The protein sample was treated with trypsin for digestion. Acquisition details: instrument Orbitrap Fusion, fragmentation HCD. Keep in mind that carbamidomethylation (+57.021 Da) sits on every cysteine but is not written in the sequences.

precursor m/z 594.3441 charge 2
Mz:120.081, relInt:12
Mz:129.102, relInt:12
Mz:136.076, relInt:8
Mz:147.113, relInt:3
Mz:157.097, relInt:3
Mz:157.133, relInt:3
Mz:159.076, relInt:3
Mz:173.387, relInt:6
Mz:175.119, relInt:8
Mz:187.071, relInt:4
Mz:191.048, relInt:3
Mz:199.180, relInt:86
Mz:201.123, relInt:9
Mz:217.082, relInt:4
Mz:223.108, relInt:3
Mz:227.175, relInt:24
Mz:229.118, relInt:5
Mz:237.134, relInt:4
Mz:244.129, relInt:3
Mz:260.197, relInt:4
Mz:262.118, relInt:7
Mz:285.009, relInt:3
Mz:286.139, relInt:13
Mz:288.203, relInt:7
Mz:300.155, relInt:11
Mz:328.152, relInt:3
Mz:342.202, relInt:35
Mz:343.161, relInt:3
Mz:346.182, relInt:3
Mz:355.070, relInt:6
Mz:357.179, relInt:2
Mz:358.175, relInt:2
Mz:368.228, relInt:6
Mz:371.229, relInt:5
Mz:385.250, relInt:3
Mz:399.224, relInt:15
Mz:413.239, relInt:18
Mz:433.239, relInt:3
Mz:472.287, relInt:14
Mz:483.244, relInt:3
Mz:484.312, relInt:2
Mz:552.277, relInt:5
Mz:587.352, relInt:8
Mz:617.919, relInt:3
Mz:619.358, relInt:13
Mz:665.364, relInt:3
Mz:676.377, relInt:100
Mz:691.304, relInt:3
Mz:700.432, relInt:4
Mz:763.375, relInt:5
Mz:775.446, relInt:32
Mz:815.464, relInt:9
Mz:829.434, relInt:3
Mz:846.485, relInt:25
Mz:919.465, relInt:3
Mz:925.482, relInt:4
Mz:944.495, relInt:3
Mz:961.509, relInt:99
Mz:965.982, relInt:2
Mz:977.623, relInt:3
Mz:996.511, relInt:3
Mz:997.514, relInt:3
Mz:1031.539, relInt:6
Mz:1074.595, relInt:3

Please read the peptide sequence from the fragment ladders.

For the precursor at m/z 594.3441 in charge state 2+, the neutral mass is 1186.674 Da.

y series, C-terminal end first, starting from the mass of water plus a proton (19.018):
y1 175.119: +156.101 = R
y2 288.203: +113.084 = L/I
y4 472.287: +184.084 = a gap that may be P + S (this step gives no order)
y5 619.358: +147.071 = F
y6 676.377: +57.019 = G
y7 775.446: +99.069 = V
y8 846.485: +71.039 = A
y9 961.509: +115.024 = D
y10 1074.595: +113.086 = L/I
Remainder from the last y ion to MH+: 113.09 = L/I

b series, read from the N-terminus, starting from a proton (1.007):
b2 227.175: +226.168 = a gap consistent with L/I + L/I
b3 342.202: +115.027 = D
b4 413.239: +71.037 = A

That gives LLDAVGF{184.084}LR; these steps do not settle the rest. I and L are not distinguished.

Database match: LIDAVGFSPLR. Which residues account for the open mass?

184.084 Da is SP, whose residues add up to 184.085.
The whole peptide comes to 1186.671 Da, against 1186.674 measured.

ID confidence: 0.99
Fragment ions: 120.08 immonium F, 129.10 internal VG-CO, 157.10 internal VG, 159.08 internal DA-CO, 175.12 y1, 187.07 internal DA, 199.18 a2, 201.12 internal ID-CO, 227.18 b2, 229.12 internal ID, 286.14 internal DAV, 288.20 y2, 300.16 internal IDA, 342.20 b3, 343.16 internal DAVG, 368.23 y3-NH3, 399.22 internal IDAV, 413.24 b4, 472.29 y4, 619.36 y5, 676.38 y6, 775.45 y7, 846.49 y8, 961.51 y9, 1074.60 y10